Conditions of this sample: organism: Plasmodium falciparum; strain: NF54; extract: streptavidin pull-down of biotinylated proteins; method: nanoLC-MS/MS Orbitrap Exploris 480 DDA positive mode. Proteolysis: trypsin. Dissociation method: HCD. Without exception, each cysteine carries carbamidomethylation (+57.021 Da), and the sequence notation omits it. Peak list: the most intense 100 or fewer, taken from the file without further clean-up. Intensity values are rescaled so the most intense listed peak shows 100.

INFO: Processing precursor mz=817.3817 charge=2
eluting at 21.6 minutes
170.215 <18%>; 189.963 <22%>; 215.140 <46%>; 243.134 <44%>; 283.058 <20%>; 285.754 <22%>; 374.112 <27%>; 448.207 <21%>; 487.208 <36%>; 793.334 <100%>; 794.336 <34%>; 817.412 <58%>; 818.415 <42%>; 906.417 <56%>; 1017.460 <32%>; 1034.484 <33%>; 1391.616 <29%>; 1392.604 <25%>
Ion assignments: 793.334 [y7], 906.417 [y8 +I], 1034.484 [y9 +Q], 1391.616 [y12 +EDL], 243.134 [b2 +IE], 487.208 [b4 +ED], 1017.460 [y9-NH3], 215.140 [a2], 794.336 [y7 M+1]
Sequence: IEEDLQISSNNDEK (confidence 90%)
PTMs: none
Molecular formula: C66H108N18O30
Theoretical neutral mass: 1632.7479 Da
Error: +0.6 ppm
Matched intensity: 62%
Backbone bonds with an ion: 5 of 13
Precursor neutral mass: 1632.749 Da
Order not fixed by the main ion series: I1-E2, E3-D4, S8-K14